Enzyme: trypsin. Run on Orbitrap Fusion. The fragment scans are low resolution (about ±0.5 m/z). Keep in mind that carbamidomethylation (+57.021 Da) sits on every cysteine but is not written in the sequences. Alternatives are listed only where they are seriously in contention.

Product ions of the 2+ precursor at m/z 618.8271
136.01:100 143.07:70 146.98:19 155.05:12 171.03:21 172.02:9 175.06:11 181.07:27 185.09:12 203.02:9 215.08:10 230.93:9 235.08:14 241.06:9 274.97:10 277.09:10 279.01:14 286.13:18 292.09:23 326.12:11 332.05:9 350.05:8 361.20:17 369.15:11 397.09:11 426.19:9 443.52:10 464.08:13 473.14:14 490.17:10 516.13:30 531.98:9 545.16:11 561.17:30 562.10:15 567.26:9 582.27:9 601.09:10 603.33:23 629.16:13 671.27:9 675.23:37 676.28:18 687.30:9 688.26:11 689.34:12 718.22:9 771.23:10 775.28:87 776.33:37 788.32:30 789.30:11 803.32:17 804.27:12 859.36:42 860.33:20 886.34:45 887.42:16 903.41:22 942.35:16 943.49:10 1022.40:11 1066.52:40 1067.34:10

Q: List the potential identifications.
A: AVYQGDIETLK (99%)

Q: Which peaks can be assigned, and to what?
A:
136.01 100 imm Y
143.07 70 a2
146.98 19 y1
155.05 12 ?
171.03 21 b2
172.02 9 ?
175.06 11 ?
181.07 27 ?
185.09 12 ?
203.02 9 ?
215.08 10 ?
230.93 9 ?
235.08 14 ?
241.06 9 ?
274.97 10 ?
277.09 10 ?
279.01 14 ?
286.13 18 ?
292.09 23 ?
326.12 11 ?
332.05 9 ?
350.05 8 ?
361.20 17 y3
369.15 11 ?
397.09 11 ?
426.19 9 ?
443.52 10 ?
464.08 13 ?
473.14 14 ?
490.17 10 y4
516.13 30 ?
531.98 9 ?
545.16 11 ?
561.17 30 ?
562.10 15 ?
567.26 9 ?
582.27 9 ?
601.09 10 ?
603.33 23 y5
629.16 13 ?
671.27 9 ?
675.23 37 ?
676.28 18 ?
687.30 9 ?
688.26 11 ?
689.34 12 ?
718.22 9 y6
771.23 10 ?
775.28 87 y7
776.33 37 y7 isotope
788.32 30 ?
789.30 11 ?
803.32 17 ?
804.27 12 ?
859.36 42 b8-NH3
860.33 20 b8-NH3 isotope
886.34 45 ?
887.42 16 ?
903.41 22 y8
942.35 16 ?
943.49 10 ?
1022.40 11 ?
1066.52 40 y9
1067.34 10 y9 isotope

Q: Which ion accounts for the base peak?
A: mz=136.01; ion=imm Y; description=the immonium ion of tyrosine